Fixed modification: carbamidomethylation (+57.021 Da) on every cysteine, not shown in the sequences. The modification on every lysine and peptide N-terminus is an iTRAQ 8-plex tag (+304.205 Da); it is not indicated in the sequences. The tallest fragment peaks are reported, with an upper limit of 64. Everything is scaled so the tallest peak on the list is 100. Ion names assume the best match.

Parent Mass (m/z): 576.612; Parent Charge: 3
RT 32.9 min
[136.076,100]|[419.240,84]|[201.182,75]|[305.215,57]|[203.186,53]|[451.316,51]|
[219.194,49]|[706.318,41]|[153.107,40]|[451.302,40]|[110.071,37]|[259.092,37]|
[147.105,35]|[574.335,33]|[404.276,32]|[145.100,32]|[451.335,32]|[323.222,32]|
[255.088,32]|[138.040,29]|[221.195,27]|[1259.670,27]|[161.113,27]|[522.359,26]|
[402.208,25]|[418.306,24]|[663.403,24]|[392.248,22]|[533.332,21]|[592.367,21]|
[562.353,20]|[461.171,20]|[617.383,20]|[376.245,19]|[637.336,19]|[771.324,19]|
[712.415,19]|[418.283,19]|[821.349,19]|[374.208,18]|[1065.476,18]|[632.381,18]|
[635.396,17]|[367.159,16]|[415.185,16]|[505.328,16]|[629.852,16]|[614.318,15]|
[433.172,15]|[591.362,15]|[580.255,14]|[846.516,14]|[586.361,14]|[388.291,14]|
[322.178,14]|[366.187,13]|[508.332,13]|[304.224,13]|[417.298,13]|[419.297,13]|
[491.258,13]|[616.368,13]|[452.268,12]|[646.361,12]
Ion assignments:
419.240,y3 +PFR
706.318,y6 +GDD
821.349,y7 +D
1065.476,y9 +PF
392.248,b1 +S
505.328,b2 +I
592.367,b3 +S
663.403,b4 +A
402.208,y3-NH3
305.215,intact tag
Likeliest peptide: SISAPFDGDDPFR, probability 99%
Chemical formula: C70[13C]7H114N19[15N]O25
Observed mass: 1726.814 Da

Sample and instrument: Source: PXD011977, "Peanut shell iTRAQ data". Origin (species): Arachis hypogaea. Sample conditions: run type: fraction series; material: shell; extract: high-pH reversed-phase peptide fraction; itraq channels: mixed treatment conditions. Digestion protease: trypsin. Mass spectrometer used: TripleTOF 5600.